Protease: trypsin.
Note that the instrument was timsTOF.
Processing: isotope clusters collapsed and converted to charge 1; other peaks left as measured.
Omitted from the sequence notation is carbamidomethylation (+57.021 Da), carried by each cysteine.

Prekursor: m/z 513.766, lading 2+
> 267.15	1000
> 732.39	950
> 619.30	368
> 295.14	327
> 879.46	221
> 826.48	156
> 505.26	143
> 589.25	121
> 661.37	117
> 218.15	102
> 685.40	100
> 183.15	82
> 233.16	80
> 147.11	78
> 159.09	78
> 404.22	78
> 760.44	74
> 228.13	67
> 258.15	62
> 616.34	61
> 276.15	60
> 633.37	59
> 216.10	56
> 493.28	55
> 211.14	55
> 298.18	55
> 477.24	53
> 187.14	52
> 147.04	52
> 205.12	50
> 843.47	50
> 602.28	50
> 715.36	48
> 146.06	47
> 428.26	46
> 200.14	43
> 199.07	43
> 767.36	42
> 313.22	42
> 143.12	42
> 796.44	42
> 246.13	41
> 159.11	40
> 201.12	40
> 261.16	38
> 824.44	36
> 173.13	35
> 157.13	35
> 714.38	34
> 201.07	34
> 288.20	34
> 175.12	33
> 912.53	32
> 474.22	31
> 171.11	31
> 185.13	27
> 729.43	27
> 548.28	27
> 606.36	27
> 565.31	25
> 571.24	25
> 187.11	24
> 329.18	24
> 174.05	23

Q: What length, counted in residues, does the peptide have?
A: Residue count: 9.

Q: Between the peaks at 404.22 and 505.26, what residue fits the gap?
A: It works out to 101.04, which fits threonine (T) (residue mass 101.05).

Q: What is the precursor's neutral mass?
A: Computed: 1025.517 Da. Method: (m/z − 1.00728) × 2.

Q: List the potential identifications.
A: FFLNTGEAK
Estimated confidence: confident

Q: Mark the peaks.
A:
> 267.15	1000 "a2"
> 732.39	950 "y7"
> 619.30	368 "y6"
> 295.14	327 "b2"
> 879.46	221 "y8"
> 826.48	156 "none"
> 505.26	143 "y5"
> 589.25	121 "none"
> 661.37	117 "none"
> 218.15	102 "y2"
> 685.40	100 "none"
> 183.15	82 "none"
> 233.16	80 "internal FL-CO"
> 147.11	78 "y1"
> 159.09	78 "none"
> 404.22	78 "y4"
> 760.44	74 "none"
> 228.13	67 "internal LN"
> 258.15	62 "none"
> 616.34	61 "none"
> 276.15	60 "none"
> 633.37	59 "none"
> 216.10	56 "internal NT"
> 493.28	55 "none"
> 211.14	55 "none"
> 298.18	55 "none"
> 477.24	53 "none"
> 187.14	52 "none"
> 147.04	52 "none"
> 205.12	50 "none"
> 843.47	50 "none"
> 602.28	50 "y6-NH3"
> 715.36	48 "y7-NH3"
> 146.06	47 "none"
> 428.26	46 "none"
> 200.14	43 "y2-H2O"
> 199.07	43 "none"
> 767.36	42 "none"
> 313.22	42 "none"
> 143.12	42 "none"
> 796.44	42 "none"
> 246.13	41 "none"
> 159.11	40 "none"
> 201.12	40 "y2-NH3"
> 261.16	38 "internal FL"
> 824.44	36 "none"
> 173.13	35 "none"
> 157.13	35 "none"
> 714.38	34 "y7-H2O"
> 201.07	34 "none"
> 288.20	34 "none"
> 175.12	33 "none"
> 912.53	32 "none"
> 474.22	31 "none"
> 171.11	31 "none"
> 185.13	27 "none"
> 729.43	27 "none"
> 548.28	27 "none"
> 606.36	27 "none"
> 565.31	25 "none"
> 571.24	25 "none"
> 187.11	24 "none"
> 329.18	24 "y3-H2O"
> 174.05	23 "none"

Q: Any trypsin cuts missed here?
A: No missed sites.